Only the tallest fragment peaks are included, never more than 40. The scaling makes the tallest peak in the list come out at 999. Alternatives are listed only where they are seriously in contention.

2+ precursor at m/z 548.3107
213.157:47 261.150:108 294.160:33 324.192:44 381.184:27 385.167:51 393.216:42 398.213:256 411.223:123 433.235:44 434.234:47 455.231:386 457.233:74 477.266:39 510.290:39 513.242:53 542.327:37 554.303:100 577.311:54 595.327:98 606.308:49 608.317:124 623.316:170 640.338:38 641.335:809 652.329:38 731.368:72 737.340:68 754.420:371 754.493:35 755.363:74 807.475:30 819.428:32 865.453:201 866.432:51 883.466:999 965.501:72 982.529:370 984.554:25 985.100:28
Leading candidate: IVELSVGHNK
Reliability: very high
Monoisotopic mass: 1094.6084 Da | Mass error: -1.4 ppm | Intensity explained: 74% | Bond coverage: 7 of 9 | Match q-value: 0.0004 | Protein: Osteomodulin (OMD, Q99983) | Residues: 282-291 | Organism: Homo sapiens | Peptide ends: one end was not made by the enzyme
Assigned peaks: b2 213.157; b3-H2O 324.192; y3-NH3 381.184; y3 398.213; y8-H2O^2+ 433.235; y4 455.231; y5 554.303; y6-H2O 623.316; y6 641.335; y7 754.420; y8-H2O 865.453; y8-NH3 866.432; y8 883.466; y9-NH3 965.501; y9 982.529

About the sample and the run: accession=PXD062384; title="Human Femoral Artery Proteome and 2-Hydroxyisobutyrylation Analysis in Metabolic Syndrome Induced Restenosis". The sample was prepared from Homo sapiens. Enzyme: trypsin. Data acquired on timsTOF Pro. Note that fragments of known charge are reported as if singly charged.